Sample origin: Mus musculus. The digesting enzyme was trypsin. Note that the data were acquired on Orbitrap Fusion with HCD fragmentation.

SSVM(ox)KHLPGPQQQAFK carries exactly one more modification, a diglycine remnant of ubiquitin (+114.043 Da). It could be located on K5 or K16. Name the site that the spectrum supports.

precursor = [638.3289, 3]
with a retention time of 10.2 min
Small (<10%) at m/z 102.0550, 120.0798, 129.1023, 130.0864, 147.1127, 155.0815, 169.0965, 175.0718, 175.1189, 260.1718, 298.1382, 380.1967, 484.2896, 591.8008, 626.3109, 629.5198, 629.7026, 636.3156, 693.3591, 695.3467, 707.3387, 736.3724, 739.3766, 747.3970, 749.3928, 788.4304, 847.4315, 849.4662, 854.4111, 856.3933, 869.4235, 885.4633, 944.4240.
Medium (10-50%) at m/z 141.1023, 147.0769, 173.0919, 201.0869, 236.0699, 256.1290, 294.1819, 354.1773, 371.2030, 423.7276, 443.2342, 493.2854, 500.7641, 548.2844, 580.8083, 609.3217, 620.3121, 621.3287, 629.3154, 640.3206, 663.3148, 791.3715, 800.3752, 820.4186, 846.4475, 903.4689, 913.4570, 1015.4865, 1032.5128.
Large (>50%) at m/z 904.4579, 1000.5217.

The modified residue is K5: SSVM(ox)K(gg)HLPGPQQQAFK. Agreement with y9^2 at 500.7641, y8 at 903.4689 and y9 at 1000.5217 is found for K5 but not for K16.

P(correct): 99%
Peak labels:
  147.11 y1
  294.18 y2
  621.33 y5
  749.39 y6
  846.45 y7
  423.73 y7^2
  903.47 y8
  1000.52 y9
  500.76 y9^2
  820.42 y13^2
  609.32 y15^3
  175.07 b2
  663.31 b5
  800.38 b6
  913.46 b7
  129.10 y1-18
  130.09 y1-17
  256.13 b3-18
  736.37 b6-64
  147.08 a2
  885.46 a7
  155.08 int PG
  354.18 int PQQ
  493.29 int K(gg)HL
  626.31 int VM(ox)K(gg)H
  640.32 int M(ox)K(gg)HL
  120.08 immonium F